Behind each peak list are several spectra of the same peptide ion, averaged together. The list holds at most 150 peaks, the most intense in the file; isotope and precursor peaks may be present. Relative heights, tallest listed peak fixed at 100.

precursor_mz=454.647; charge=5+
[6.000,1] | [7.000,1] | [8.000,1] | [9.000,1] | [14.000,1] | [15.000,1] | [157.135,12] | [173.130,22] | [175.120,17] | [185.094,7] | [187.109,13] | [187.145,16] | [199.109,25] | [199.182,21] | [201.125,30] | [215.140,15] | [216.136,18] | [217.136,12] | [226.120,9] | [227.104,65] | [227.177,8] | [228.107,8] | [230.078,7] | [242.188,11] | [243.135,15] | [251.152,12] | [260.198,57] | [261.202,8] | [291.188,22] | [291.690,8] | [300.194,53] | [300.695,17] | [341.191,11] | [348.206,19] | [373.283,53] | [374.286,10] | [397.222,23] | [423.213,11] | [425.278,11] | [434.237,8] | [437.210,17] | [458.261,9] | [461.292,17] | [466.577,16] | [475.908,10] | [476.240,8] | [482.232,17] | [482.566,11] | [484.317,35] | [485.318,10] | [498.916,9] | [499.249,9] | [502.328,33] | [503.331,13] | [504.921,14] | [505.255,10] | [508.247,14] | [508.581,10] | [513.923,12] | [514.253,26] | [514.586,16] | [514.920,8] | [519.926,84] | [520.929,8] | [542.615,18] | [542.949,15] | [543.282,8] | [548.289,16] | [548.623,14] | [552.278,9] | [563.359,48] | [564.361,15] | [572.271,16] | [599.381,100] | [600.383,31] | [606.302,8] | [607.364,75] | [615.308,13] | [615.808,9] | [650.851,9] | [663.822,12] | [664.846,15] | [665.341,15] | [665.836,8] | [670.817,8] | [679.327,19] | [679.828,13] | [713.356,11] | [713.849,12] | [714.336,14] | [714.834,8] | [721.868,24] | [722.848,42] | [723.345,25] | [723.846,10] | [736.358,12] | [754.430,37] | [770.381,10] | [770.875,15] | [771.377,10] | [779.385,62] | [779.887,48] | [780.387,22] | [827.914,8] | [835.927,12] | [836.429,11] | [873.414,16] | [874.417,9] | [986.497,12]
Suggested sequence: LSKEYDHIKDVNDLPELLK
Chance of being right: 99%
Formula: C102H165N25O33 | Share of listed intensity explained: 59% | Backbone bonds with an ion: 12 of 18 | Protein match: Inorganic pyrophosphatase (ppa, P0A7A9) | Protein's organism: Escherichia coli | Order not shown by the fragments: L1-S2, K3-E4, Y5-D6, K9-V11, L18-K19
Peak assignments: 173.130 = a2+; 187.145 = y3++; 199.109 = PE-CO internal; 199.182 = LL-CO internal; 201.125 = b2+; 215.140 = EL-CO internal; 216.136 = SK internal; 227.104 = PE internal; 227.177 = LL internal; 228.107 = PE internal isotope; 230.078 = ND internal; 242.188 = y2-H2O+; 243.135 = EL internal; 251.152 = HI internal; 260.198 = y2+; 261.202 = y2+ isotope; 291.188 = y5-H2O++; 291.690 = y5-H2O++ isotope; 300.194 = y5++; 300.695 = y5++ isotope; 373.283 = y3+; 374.286 = y3+ isotope; 437.210 = b7++; 458.261 = b4+; 484.317 = y4-H2O+; 485.318 = y4-H2O+ isotope; 502.328 = y4+; 503.331 = y4+ isotope; 508.247 = SKEY internal; 519.926 = b13+++; 599.381 = y5+; 600.383 = y5+ isotope; 664.846 = b11++; 665.341 = b11++ isotope; 665.836 = b11++ 2nd isotope; 713.356 = b12-NH3++; 713.849 = b12-NH3++ isotope; 721.868 = b12++; 736.358 = b6+; 770.381 = b13-H2O++; 770.875 = b13-NH3++; 771.377 = b13-NH3++ isotope; 779.385 = b13++; 779.887 = b13++ isotope; 780.387 = b13++ 2nd isotope; 835.927 = b14++; 836.429 = b14++ isotope; 873.414 = b7+; 874.417 = b7+ isotope; 986.497 = b8+

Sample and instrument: Organism of origin: Escherichia coli. Fragmentation method: HCD.